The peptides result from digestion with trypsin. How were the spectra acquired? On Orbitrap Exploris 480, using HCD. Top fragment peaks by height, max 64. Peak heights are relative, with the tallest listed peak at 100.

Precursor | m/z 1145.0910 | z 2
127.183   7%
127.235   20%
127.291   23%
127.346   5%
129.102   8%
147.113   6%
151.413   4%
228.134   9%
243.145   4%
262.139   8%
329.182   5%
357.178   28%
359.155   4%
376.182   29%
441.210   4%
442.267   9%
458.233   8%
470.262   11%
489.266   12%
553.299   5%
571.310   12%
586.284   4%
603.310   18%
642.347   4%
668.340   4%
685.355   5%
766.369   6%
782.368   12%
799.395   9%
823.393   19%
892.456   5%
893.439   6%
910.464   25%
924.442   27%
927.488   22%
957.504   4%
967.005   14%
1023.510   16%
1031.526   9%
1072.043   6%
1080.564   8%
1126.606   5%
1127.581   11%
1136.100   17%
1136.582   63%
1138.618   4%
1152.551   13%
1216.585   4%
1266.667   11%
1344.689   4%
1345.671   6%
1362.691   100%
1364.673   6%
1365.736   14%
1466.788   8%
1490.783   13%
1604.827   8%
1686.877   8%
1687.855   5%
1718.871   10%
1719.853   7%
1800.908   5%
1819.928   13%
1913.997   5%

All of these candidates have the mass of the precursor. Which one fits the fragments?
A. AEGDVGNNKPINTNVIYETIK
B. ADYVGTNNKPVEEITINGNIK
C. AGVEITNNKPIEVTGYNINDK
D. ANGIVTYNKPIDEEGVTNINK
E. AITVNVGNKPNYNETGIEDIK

C, namely AGVEITNNKPIEVTGYNINDK.

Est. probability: 0.99
Identified fragments: 147.113: y1 +K, 262.139: y2 +D, 376.182: y3 +N, 489.266: y4 +I, 603.310: y5 +N, 766.369: y6 +Y, 823.393: y7 +G, 924.442: y8 +T, 1023.510: y9 +V, 1152.551: y10 +E, 1362.691: y12 +PI, 1490.783: y13 +K, 1604.827: y14 +N, 1718.871: y15 +N, 1819.928: y16 +T, 910.464: y16++, 967.005: y17++ +I, 1031.526: y18++ +E, 228.134: b3 +AGV, 357.178: b4 +E, 470.262: b5 +I, 571.310: b6 +T, 685.355: b7 +N, 799.395: b8 +N, 927.488: b9 +K, 1266.667: b12 +PIE, 1365.736: b13 +V, 1466.788: b14 +T, 1686.877: b16 +GY, 1800.908: b17 +N, 1913.997: b18 +I, 957.504: b18++, 1072.043: b20++ +ND, 129.102: y1-H2O, 359.155: y3-NH3, 586.284: y5-NH3, 1344.689: y12-H2O, 1345.671: y12-NH3, 553.299: b6-H2O, 782.368: b8-NH3, 329.182: a4, 442.267: a5, 1136.582: precursor-NH3++, 243.145: NK internal, 458.233: TNNK internal